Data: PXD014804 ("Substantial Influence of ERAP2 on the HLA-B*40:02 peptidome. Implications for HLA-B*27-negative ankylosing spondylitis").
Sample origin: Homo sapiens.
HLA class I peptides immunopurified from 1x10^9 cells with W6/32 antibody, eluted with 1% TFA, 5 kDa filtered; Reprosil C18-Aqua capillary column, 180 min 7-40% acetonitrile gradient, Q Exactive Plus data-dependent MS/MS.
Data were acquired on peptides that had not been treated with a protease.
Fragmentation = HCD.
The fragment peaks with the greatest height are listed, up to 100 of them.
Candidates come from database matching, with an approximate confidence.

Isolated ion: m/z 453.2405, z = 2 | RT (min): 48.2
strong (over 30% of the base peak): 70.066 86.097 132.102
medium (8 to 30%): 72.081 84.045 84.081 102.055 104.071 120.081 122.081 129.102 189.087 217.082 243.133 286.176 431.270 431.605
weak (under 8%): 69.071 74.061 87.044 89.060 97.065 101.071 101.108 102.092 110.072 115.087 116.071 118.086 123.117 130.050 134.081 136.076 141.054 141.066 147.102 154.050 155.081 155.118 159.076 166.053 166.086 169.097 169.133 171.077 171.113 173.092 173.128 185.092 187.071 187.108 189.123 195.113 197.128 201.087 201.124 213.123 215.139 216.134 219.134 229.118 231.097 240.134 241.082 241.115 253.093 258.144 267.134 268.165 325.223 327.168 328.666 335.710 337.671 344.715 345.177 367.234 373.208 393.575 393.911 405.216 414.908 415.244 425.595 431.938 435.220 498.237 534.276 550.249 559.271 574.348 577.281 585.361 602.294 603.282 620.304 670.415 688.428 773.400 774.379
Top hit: KEFQSPGL
Match probability: 0.99
Mods: none | Formula: C41H64N10O13 | Calculated mass: 904.4654 Da | Mass error: +1.1 ppm | Matched intensity: 48% | Backbone bonds with an ion: 6 of 7 | Protein: Small integral membrane protein 8 (SMIM8, Q96KF7) | Taxon: Homo sapiens
What each peak is: Imm-P (70.066); Imm-E-H2O (84.045); Imm-K-NH3 (84.081); Imm-L/I (86.097); Imm-Q (101.071); a1 (101.108); Imm-E (102.055); Imm-F (120.081); y1 (132.102); y2-H2O (171.113); y2 (189.123); b2-H2O (240.134); b2-NH3 (241.115); b2 (258.144); y3-H2O (268.165); y3 (286.176); y4 (373.208); b3 (405.216); b5-H2O (602.294); b5-NH3 (603.282); b5 (620.304); b7 (774.379)